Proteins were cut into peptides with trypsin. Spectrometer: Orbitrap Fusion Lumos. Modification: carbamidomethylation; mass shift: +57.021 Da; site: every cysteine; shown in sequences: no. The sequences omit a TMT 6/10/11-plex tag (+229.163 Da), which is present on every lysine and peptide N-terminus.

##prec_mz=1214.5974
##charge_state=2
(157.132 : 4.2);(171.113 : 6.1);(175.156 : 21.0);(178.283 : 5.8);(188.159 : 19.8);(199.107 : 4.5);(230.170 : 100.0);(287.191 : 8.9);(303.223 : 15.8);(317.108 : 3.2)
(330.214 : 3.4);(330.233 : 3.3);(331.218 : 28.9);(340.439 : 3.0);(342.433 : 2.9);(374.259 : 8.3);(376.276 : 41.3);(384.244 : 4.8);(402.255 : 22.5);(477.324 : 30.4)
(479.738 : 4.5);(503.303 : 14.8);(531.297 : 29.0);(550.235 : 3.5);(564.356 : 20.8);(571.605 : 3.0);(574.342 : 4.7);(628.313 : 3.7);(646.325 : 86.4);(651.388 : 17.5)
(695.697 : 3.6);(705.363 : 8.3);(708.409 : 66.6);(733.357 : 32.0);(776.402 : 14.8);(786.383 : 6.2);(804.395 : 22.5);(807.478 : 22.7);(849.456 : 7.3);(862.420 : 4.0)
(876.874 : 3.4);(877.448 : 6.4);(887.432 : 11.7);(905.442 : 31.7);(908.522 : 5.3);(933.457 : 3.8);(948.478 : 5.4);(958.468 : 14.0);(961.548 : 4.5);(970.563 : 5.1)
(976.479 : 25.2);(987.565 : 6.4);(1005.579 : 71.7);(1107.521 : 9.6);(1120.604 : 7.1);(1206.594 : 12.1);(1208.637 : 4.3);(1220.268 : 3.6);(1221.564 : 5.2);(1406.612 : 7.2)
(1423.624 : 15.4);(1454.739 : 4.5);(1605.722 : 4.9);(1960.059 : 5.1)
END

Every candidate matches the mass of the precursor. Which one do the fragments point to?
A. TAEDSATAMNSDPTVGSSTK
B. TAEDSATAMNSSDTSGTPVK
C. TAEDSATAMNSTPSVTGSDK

Which one? A, TAEDSATAMNSDPTVGSSTK. Matched b and y ions stand at 20 for A, 12 for B and 12 for C.

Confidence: confident
Annotated peaks:
- 171.113: internal-PT-CO
- 199.107: internal-PT
- 230.170: intact tag
- 303.223: a1
- 317.108: internal-NSD
- 331.218: b1
- 374.259: a2
- 376.276: y1
- 384.244: b2-H2O
- 402.255: b2
- 477.324: y2
- 503.303: a3
- 531.297: b3
- 564.356: y3
- 628.313: b4-H2O
- 646.325: b4
- 651.388: y4
- 705.363: a5
- 708.409: y5
- 733.357: b5
- 776.402: a6
- 786.383: b6-H2O
- 804.395: b6
- 807.478: y6
- 877.448: a7
- 887.432: b7-H2O
- 905.442: b7
- 908.522: y7
- 948.478: a8
- 958.468: b8-H2O
- 976.479: b8
- 987.565: y8-H2O
- 1005.579: y8
- 1107.521: b9
- 1120.604: y9
- 1221.564: b10
- 1423.624: b12